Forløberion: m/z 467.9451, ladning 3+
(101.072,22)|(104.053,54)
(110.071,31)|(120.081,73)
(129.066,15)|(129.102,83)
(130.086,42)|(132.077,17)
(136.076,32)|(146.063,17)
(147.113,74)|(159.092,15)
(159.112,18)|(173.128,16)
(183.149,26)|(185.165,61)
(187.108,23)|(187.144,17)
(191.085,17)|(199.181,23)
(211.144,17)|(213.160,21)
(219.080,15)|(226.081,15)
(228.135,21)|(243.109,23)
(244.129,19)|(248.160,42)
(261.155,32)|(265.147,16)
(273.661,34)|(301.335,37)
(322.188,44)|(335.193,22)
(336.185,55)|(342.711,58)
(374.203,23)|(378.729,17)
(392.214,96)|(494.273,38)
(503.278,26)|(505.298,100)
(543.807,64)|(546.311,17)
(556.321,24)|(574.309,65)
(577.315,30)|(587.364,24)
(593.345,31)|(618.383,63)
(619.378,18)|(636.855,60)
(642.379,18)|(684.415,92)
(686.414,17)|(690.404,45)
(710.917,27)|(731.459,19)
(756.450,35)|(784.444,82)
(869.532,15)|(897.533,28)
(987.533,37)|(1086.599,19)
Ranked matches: {"AFRQAPLLIGSTK": "very strong, 99%"}
Modified residues: none
Chemical formula: C64H108N18O17
Intensity explained: 44%
Backbone bonds with an ion: 9 of 12
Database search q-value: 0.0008
Source protein: Fatty acid synthase (Fasn, P19096)
Taxon: Mus musculus
Observed mass: 1400.813 Da
Peaks accounted for:
(101.072,22) (imm(Q))|(104.053,54) (?)
(110.071,31) (?)|(120.081,73) (imm(F))
(129.066,15) (?)|(129.102,83) (y1-H2O)
(130.086,42) (y1-NH3)|(132.077,17) (?)
(136.076,32) (?)|(146.063,17) (?)
(147.113,74) (y1)|(159.092,15) (y3-H2O++)
(159.112,18) (?)|(173.128,16) (?)
(183.149,26) (?)|(185.165,61) (?)
(187.108,23) (?)|(187.144,17) (?)
(191.085,17) (?)|(199.181,23) (?)
(211.144,17) (?)|(213.160,21) (?)
(219.080,15) (?)|(226.081,15) (?)
(228.135,21) (?)|(243.109,23) (?)
(244.129,19) (?)|(248.160,42) (y2)
(261.155,32) (?)|(265.147,16) (?)
(273.661,34) (?)|(301.335,37) (?)
(322.188,44) (?)|(335.193,22) (y3)
(336.185,55) (b6++)|(342.711,58) (?)
(374.203,23) (y4-H2O)|(378.729,17) (?)
(392.214,96) (y4)|(494.273,38) (?)
(503.278,26) (b4)|(505.298,100) (y5)
(543.807,64) (?)|(546.311,17) (a5)
(556.321,24) (?)|(574.309,65) (b5)
(577.315,30) (?)|(587.364,24) (?)
(593.345,31) (?)|(618.383,63) (y6)
(619.378,18) (?)|(636.855,60) (?)
(642.379,18) (?)|(684.415,92) (?)
(686.414,17) (?)|(690.404,45) (?)
(710.917,27) (?)|(731.459,19) (y7)
(756.450,35) (a7)|(784.444,82) (b7)
(869.532,15) (a8)|(897.533,28) (b8)
(987.533,37) (?)|(1086.599,19) (?)

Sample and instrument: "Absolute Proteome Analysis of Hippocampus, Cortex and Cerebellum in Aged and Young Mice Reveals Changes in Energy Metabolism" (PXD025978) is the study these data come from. The sample was prepared from Mus musculus. Sample conditions: strain: C57BL/10J; extract: SDS lysate, MED FASP LysC and trypsin digest. For digestion, trypsin was used. Precursors were fragmented using HCD; instrument: Q Exactive HF.